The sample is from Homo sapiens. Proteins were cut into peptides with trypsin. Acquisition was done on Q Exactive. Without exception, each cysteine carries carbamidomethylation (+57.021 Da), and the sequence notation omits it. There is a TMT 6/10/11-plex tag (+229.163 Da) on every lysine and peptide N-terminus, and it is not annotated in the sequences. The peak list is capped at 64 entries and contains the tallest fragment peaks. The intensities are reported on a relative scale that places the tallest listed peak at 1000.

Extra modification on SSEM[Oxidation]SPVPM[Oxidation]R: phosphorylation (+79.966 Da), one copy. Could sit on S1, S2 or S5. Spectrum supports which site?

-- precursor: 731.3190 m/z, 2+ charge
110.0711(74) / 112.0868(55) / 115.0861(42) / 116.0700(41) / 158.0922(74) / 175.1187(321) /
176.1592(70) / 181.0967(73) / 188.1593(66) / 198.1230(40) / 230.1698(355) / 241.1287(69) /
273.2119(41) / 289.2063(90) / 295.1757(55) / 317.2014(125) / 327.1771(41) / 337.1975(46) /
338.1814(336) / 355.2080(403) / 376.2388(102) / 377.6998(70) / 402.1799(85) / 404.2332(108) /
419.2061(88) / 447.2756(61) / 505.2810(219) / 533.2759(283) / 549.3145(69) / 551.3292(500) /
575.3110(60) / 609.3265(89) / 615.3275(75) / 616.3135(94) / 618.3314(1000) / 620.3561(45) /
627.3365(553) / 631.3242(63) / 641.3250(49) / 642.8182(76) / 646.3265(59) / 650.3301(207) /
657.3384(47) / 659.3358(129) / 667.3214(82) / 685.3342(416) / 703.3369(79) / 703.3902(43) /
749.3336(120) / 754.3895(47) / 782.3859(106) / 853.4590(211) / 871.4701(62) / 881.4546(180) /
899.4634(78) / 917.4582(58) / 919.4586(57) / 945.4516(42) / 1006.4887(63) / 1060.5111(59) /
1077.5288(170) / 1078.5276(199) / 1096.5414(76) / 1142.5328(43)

When tested against b2 at 404.2332 and b3 at 533.2759, the placement at S5 holds and the placement at S2 does not. There is a fit between b1 at 317.2014, b2 at 404.2332 and b3 at 533.2759 and S5, and none between b1 at 317.2014, b2 at 404.2332 and b3 at 533.2759 and S1. S5 is the site: SSEM[Oxidation]S[Phospho]PVPM[Oxidation]R.

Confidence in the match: 99%
Annotated peaks:
175.1187	y1 +R
419.2061	y3 +PM[Oxidation]
615.3275	y5 +PV
317.2014	b1 +S
404.2332	b2 +S
533.2759	b3 +E
158.0922	y1-NH3
355.2080	y3-CH4SO
402.1799	y3-NH3
551.3292	y5-CH4SO
616.3135	b4-CH4SO
749.3336	b5-H3PO4
945.4516	b7-H3PO4
289.2063	a1
376.2388	a2
505.2810	a3
112.0868	immonium R-NH3
230.1698	intact tag